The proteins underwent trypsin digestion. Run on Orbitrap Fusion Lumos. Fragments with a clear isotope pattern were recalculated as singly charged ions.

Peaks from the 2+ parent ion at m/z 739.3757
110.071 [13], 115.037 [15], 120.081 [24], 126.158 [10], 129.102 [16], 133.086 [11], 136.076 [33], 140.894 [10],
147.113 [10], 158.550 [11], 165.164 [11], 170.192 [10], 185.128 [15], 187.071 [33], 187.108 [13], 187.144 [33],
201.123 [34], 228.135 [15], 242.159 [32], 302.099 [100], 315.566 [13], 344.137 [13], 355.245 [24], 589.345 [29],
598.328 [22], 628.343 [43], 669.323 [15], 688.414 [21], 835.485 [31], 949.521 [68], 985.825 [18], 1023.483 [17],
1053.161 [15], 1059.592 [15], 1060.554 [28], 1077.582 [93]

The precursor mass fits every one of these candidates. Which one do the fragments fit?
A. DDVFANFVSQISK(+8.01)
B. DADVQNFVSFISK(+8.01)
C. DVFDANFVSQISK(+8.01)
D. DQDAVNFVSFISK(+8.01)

Best fit: B

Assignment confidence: 99%
Explained peaks:
120.081 → Imm-F
187.071 → b2
187.108 → internal VS
201.123 → internal IS
228.135 → internal VQ
242.159 → y2
302.099 → b3
355.245 → y3
589.345 → y5
688.414 → y6
835.485 → y7
949.521 → y8
1060.554 → y9-17
1077.582 → y9